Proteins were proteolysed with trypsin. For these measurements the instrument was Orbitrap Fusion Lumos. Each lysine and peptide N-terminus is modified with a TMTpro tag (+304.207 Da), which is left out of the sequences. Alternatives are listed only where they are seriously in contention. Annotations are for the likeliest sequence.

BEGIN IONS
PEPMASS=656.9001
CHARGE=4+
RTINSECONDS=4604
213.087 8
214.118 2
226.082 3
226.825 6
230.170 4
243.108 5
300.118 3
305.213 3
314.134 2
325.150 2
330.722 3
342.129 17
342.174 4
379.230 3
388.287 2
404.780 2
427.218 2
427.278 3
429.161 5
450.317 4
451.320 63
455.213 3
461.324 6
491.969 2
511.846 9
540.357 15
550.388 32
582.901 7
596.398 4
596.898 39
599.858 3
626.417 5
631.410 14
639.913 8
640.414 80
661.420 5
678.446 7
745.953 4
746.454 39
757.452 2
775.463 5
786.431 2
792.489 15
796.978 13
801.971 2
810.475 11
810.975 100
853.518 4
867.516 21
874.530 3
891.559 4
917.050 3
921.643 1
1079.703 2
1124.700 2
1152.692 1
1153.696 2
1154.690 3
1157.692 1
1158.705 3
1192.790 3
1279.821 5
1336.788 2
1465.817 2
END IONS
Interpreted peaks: 451.32 y1 +K, 550.39 y2 +V, 678.45 y3 +Q, 792.49 y4 +N, 891.56 y5 +V, 404.78 b2++ +KA, 921.64 b3 +L, 461.32 b3++, 511.85 b4++ +T, 1079.70 b5 +G, 540.36 b5++, 1192.79 b6 +L, 596.90 b6++, 1279.82 b7 +S, 640.41 b7++, 746.45 b9++ +PD, 810.98 b10++ +E, 867.52 b11++ +I, 917.05 b12++ +V, 661.42 y3-NH3, 775.46 y4-NH3, 874.53 y5-NH3, 631.41 b7-H2O++, 801.97 b10-H2O++, 213.09 internal PD, 214.12 internal VN, 243.11 internal NQ, 300.12 internal SPD, 342.13 internal PDE, 342.17 internal VNQ, 429.16 internal SPDE, 455.21 internal PDEI, 305.21 whole tag
ID: KALTGLSPDEIVNQVK (99%)
Calculated mass: 2623.5730 Da
Intensity explained: 82%
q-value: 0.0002